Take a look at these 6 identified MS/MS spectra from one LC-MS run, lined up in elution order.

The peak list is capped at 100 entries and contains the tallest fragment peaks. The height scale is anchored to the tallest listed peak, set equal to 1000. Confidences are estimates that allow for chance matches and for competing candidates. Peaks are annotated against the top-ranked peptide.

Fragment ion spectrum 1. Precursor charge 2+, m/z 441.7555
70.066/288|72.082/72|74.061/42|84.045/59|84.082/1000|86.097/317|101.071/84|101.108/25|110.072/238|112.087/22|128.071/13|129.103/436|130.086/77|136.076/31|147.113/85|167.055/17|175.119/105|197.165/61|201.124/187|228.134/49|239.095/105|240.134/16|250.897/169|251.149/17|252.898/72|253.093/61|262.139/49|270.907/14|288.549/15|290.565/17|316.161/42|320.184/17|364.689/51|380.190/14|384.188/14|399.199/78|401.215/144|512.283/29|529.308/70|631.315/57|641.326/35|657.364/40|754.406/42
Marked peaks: 147.113 y1 | 262.139 y2 | 399.199 y3 | 512.283 y4 | 641.326 y5 | 754.406 y6 | 129.103 y1-H2O | 130.086 y1-NH3 | 101.108 a1 | 380.190 internal ELH | 84.045 immonium E-H2O | 84.082 immonium K-NH3 | 86.097 immonium L/I | 110.072 immonium H
Peptide candidates:
  KIELHDK 99%

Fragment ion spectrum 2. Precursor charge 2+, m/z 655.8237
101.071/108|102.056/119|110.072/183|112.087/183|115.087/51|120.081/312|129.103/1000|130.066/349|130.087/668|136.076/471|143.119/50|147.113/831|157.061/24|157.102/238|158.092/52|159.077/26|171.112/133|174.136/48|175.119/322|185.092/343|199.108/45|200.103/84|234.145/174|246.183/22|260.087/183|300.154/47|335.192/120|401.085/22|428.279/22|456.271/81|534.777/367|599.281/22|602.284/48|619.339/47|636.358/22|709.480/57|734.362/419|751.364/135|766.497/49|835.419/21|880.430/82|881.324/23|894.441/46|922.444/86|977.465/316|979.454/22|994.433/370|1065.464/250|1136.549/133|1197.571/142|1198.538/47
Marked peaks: 147.113 y1 | 246.183 y2 | 1197.571 y10 | 599.281 y10^2 | 171.112 b2 | 300.154 b3 | 994.433 b8 | 1065.464 b9 | 129.103 y1-H2O | 130.087 y1-NH3 | 143.119 a2 | 102.056 immonium E | 112.087 immonium R-NH3 | 136.076 immonium Y
Peptide candidates:
  IGEMYREDAVK 98%

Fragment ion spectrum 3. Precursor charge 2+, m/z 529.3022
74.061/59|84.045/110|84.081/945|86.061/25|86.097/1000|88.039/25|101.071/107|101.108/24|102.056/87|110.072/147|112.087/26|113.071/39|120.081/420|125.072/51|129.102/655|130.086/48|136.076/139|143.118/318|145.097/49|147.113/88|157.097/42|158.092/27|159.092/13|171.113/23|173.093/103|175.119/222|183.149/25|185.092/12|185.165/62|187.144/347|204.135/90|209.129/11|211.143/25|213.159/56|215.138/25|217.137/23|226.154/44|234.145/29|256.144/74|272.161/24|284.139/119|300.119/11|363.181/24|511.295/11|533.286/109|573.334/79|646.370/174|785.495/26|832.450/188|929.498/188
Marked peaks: 175.119 y1 | 363.181 y3 | 533.286 y5 | 646.370 y6 | 832.450 y7 | 929.498 y8 | 226.154 b2 | 158.092 y1-NH3 | 209.129 b2-NH3 | 101.108 a1 | 84.081 immonium K-NH3 | 86.097 immonium L/I | 112.087 immonium R-NH3 | 159.092 immonium W
Peptide candidates:
  KPWIAVGMR 99%

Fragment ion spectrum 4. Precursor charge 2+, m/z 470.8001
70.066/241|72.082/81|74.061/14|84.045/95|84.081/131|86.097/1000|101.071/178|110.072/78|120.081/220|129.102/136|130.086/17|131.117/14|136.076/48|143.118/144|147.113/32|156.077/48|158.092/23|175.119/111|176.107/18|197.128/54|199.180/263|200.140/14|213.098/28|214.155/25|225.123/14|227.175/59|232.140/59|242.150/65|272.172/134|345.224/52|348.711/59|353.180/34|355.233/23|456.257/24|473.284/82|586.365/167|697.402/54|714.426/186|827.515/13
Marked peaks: 175.119 y1 | 232.140 y2 | 345.224 y3 | 473.284 y4 | 586.365 y5 | 714.426 y6 | 827.515 y7 | 227.175 b2 | 355.233 b3 | 158.092 y1-NH3 | 456.257 y4-NH3 | 697.402 y6-NH3 | 199.180 a2 | 214.155 internal LQ-CO | 242.150 internal LQ | 84.045 immonium Q-NH3 | 86.097 immonium L/I | 101.071 immonium Q
Peptide candidates:
  LLQLQLGR 99%

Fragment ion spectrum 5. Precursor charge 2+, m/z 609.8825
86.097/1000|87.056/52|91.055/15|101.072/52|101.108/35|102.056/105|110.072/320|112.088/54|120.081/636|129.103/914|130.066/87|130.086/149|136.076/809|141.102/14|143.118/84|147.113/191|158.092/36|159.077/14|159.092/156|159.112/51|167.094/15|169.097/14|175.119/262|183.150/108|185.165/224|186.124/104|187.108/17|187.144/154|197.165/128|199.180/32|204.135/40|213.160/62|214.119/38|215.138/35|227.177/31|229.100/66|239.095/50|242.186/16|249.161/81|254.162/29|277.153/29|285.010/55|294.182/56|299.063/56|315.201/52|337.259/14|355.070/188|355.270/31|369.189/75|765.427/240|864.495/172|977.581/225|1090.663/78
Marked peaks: 175.119 y1 | 765.427 y7 | 864.495 y8 | 977.581 y9 | 1090.663 y10 | 242.186 b2 | 355.270 b3 | 158.092 y1-NH3 | 337.259 b3-H2O | 101.108 a1 | 86.097 immonium L/I | 112.088 immonium R-NH3 | 136.076 immonium Y
Peptide candidates:
  KLLVGLVSAYR 99%

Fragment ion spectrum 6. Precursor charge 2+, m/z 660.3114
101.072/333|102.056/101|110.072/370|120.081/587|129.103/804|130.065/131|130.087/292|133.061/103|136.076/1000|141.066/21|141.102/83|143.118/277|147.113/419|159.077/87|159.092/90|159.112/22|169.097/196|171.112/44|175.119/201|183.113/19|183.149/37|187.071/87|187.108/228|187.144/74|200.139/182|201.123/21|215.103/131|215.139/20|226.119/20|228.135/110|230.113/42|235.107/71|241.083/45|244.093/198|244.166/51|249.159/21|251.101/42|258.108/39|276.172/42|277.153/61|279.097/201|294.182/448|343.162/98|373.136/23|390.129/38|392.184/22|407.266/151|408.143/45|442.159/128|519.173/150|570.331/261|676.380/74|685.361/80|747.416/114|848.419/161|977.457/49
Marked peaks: 147.113 y1 | 294.182 y2 | 407.266 y3 | 570.331 y4 | 685.361 y5 | 848.419 y6 | 977.457 y7 | 215.103 b2 | 343.162 b3 | 129.103 y1-H2O | 130.087 y1-NH3 | 276.172 y2-H2O | 277.153 y2-NH3 | 187.108 a2 | 230.113 internal QE-CO | 244.093 internal DQ | 251.101 internal YD-CO | 258.108 internal QE | 279.097 internal YD | 373.136 internal DQE | 390.129 internal EYD-H2O | 392.184 internal DYL | 408.143 internal EYD | 442.159 internal YDY | 101.072 immonium Q | 102.056 immonium E | 120.081 immonium F | 136.076 immonium Y
Peptide candidates:
  VDQEYDYLFK 99%

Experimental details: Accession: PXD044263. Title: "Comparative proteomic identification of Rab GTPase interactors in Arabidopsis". The material is from Arabidopsis thaliana. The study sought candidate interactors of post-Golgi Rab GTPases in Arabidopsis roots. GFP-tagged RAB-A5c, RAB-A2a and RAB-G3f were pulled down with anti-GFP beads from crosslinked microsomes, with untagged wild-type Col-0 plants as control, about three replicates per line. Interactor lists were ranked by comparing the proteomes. Liquid-grown seedling roots treated with NAA; DTSSP crosslinking, microsome solubilisation in CHAPS, anti-GFP magnetic bead co-IP; short SDS-PAGE, in-gel trypsin digestion; C18 nanoLC 60 min gradient, Q Exactive HF, top-12 HCD. Sample details: strain: Col-0; material: roots; treatment: naphthyl acetic acid; dose: 5 µM; time: 3 days after treatment (17 days growth); medium: 0.3x Murashige and Skoog, 1% sucrose, liquid; extract: anti-GFP co-immunoprecipitation of crosslinked microsomes. Protease used: trypsin.